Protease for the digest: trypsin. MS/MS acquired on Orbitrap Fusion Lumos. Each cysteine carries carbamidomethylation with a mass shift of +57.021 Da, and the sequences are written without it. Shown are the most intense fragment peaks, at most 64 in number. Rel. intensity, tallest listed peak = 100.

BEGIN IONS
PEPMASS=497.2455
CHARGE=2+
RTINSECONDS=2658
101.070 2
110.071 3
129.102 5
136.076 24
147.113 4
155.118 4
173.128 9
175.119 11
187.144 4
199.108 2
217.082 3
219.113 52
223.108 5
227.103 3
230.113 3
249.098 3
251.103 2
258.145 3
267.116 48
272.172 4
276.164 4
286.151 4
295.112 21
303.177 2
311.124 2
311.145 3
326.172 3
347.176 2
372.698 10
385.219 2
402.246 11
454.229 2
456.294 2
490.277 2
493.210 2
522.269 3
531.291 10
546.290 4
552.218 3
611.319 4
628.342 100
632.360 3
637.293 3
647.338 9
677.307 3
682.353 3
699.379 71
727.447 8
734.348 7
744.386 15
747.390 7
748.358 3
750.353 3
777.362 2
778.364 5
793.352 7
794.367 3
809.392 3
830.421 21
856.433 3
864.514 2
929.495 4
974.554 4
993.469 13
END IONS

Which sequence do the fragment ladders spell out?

Precursor: m/z 497.2455; charge: 2+; neutral mass: 992.476 Da.

y-ion ladder, read starting at the C-terminus, from H2O plus a proton (19.018):
y1 175.119: +156.101 = R
y2 303.177: +128.058 = Q
y3 402.246: +99.069 = V
y4 531.291: +129.045 = E
y5 628.342: +97.051 = P
y6 699.379: +71.037 = A
y7 830.421: +131.042 = M
Interval from the last y ion to the full peptide (MH+): 163.06 = Y

With a calculated mass of 992.475 Da, YMAPEVQR is the matched peptide.

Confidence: 99%
Ion assignments: 101.070 -> Q immonium, 136.076 -> Y immonium, 175.119 -> y1, 199.108 -> internal-PE-CO, 227.103 -> internal-PE, 267.116 -> a2, 286.151 -> y2-NH3, 295.112 -> b2, 303.177 -> y2, 326.172 -> internal-PEV, 385.219 -> y3-NH3, 402.246 -> y3, 454.229 -> internal-PEVQ, 531.291 -> y4, 611.319 -> y5-NH3, 628.342 -> y5, 682.353 -> y6-NH3, 699.379 -> y6, 830.421 -> y7